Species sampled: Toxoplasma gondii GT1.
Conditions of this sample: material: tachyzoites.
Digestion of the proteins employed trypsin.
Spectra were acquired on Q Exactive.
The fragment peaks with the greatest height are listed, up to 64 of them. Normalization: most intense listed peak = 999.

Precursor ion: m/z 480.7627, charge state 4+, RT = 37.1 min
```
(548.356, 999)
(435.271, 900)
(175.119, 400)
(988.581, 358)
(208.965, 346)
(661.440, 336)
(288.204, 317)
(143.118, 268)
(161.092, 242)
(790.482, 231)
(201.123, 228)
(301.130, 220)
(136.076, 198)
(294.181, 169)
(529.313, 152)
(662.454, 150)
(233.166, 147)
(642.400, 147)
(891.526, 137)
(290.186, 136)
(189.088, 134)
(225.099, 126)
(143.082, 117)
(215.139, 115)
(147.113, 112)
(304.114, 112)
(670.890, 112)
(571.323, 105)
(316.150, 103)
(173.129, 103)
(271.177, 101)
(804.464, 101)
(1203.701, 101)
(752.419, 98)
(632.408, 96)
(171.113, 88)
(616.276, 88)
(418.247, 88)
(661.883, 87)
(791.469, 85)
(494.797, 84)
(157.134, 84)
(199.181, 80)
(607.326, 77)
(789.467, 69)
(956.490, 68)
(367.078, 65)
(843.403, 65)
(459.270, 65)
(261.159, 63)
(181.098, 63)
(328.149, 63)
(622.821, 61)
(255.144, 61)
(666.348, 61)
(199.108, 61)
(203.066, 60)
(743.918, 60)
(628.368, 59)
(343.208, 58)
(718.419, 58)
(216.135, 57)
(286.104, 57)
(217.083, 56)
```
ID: TSDIYHSKPTEILFLR
Posterior probability: 99%
Lower-ranked matches: nothing close
Chemical formula: C88H138N22O26 | Precursor error: +3.3 ppm | Share of listed intensity explained: 63% | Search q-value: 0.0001 | From protein: AtPH1 family protein (TGGT1_260370, A0A125YNF3) | Measured neutral mass: 1919.022 Da
Explained peaks:
175.119  y1
288.204  y2
435.271  y3
548.356  y4
661.440  y5
790.482  y6
891.526  y7
988.581  y8
494.797  y8^2
1203.701  y10
670.890  y11^2
752.419  y12^2
189.088  b2
304.114  b3
271.177  y2-17
418.247  y3-17
661.883  y11-18^2
286.104  b3-18
161.092  a2
171.113  int(PT-28)
181.098  int(PT-18)
199.108  int(PT)
203.066  int(SD)
216.135  int(SK)
225.099  int(HS)
233.166  int(LF-28)
261.159  int(LF)
301.130  int(YH)
316.150  int(SDI)
328.149  int(PTE)
136.076  imm(Y)